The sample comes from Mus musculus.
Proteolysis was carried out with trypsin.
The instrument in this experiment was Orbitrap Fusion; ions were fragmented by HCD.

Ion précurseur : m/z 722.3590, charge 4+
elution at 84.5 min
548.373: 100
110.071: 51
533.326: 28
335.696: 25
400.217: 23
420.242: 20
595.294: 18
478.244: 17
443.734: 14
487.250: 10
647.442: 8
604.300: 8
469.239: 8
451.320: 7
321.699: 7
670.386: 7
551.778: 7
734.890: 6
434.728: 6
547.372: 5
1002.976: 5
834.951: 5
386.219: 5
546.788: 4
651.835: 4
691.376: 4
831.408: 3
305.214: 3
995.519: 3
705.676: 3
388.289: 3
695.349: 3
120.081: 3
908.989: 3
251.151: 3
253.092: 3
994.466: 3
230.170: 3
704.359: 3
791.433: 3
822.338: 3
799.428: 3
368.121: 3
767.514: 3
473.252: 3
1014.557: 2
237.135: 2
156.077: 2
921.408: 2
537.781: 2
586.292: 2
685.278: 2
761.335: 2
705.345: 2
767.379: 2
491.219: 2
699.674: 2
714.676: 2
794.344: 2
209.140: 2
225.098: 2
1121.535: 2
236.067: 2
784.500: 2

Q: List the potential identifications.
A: [TMTpro]-DLHESSFSLSGS[Phospho]QIDDHVPK[TMTpro] 85%; alternatively [TMTpro]-DLHESSFSLS[Phospho]GSQIDDHVPK[TMTpro] 10%

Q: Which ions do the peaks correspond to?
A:
imm(H) 110.07
imm(F) 120.08
internal HV-CO 209.14
internal DH-CO 225.10
internal HV 237.14
internal LH 251.15
internal DH 253.09
cleaved tag 305.21
b3++ 335.70
internal DDH 368.12
b4++ 400.22
b1+ 420.24
b5-H2O++ 434.73
b5++ 443.73
y1+ 451.32
b6-H2O++ 478.24
b6++ 487.25
b2+ 533.33
y2+ 548.37
b7-H2O++ 551.78
b8-H2O++ 595.29
b8++ 604.30
y3+ 647.44
b9-H2O++ 651.84
b3+ 670.39
y10-H3PO4++ 691.38
b10-H2O++ 695.35
b10++ 704.36
y11-H3PO4++ 734.89
b12-H3PO4++ 767.38
y4+ 784.50
y12-H3PO4++ 791.43
b4+ 799.43
b13-H3PO4++ 831.41
y13-H3PO4++ 834.95
y16-H3PO4++ 995.52
b16-H3PO4++ 1002.98
y6+ 1014.56

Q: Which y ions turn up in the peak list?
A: y1, y2, y3, y4 and y6.

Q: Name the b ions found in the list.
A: b1, b2, b3, b4, b5, b6, b8 and b10.